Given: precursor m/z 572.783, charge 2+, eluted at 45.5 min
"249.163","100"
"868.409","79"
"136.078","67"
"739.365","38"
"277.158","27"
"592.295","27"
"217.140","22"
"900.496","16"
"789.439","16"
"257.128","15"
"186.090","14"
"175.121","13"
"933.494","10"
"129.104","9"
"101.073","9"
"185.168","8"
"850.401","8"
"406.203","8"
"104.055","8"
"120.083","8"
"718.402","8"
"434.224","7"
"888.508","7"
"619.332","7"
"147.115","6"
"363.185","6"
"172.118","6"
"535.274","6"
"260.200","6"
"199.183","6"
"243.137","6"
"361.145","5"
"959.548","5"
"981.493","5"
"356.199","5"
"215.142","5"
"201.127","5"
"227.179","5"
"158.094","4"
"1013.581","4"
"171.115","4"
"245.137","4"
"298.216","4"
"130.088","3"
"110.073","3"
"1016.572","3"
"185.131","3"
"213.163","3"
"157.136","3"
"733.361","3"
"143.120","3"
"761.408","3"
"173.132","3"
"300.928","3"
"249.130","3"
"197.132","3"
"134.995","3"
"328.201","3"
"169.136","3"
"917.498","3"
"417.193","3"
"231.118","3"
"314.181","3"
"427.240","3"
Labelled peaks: 175.12 -> y1; 363.19 -> y3; 434.22 -> y4; 535.27 -> y5; 592.30 -> y6; 739.37 -> y7; 868.41 -> y8; 981.49 -> y9; 277.16 -> b2; 406.20 -> b3; 158.09 -> y1-NH3; 417.19 -> y4-NH3; 850.40 -> y8-H2O; 249.16 -> a2; 215.14 -> internal-IE-CO; 243.14 -> internal-IE; 104.06 -> imm. M; 120.08 -> imm. F; 136.08 -> imm. Y
Candidates: {"YIEFGTAGMR": 0.99}
Mods: none; Molecular formula: C51H77N13O15S; Calculated mass: 1143.5383 Da; Explained intensity: 62%; Backbone bonds with an ion: 8 of 9; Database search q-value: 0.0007; Measured neutral mass: 1143.551 Da

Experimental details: Sample details: material: bacterial cells; medium: meat simulation medium; time: exponential growth phase. enzyme=trypsin. Spectra were recorded on Q Exactive HF-X using HCD fragmentation.